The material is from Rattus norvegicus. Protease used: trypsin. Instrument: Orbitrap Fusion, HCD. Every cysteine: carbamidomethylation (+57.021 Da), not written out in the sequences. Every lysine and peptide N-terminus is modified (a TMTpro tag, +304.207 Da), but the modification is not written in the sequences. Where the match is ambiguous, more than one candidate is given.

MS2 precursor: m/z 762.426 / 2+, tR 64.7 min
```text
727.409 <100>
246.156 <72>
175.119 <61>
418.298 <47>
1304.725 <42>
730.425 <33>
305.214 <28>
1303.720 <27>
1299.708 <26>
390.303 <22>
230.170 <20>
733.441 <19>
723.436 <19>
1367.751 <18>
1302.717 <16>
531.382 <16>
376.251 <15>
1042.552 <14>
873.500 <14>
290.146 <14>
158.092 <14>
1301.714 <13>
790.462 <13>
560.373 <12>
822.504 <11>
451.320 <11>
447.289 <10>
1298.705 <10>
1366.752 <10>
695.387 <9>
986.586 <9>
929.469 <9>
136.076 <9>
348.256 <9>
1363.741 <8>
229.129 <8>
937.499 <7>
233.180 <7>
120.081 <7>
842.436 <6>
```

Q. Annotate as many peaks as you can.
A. 175.12 is y1 +R, 246.16 is y2 +A, 418.30 is b1 +L, 531.38 is b2 +L, 733.44 is b4 +SD, 790.46 is b5 +G, 937.50 is b6 +M(ox), 158.09 is y1-NH3, 229.13 is y2-NH3, 727.41 is y7-CH4SO, 842.44 is y8-CH4SO, 929.47 is y9-CH4SO, 1042.55 is y10-CH4SO, 873.50 is b6-CH4SO, 986.59 is b7-CH4SO, 390.30 is a1, 730.43 is prec-CH4SO 2+, 305.21 is cleaved tag

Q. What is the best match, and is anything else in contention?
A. {"LLSDGM(ox)LVEAR": 0.99}

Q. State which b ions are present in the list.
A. b1, b2, b4, b5 and b6.

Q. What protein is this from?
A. Histone deacetylase 11 (Hdac11, A0ABK0KYX2), residues 143 to 153.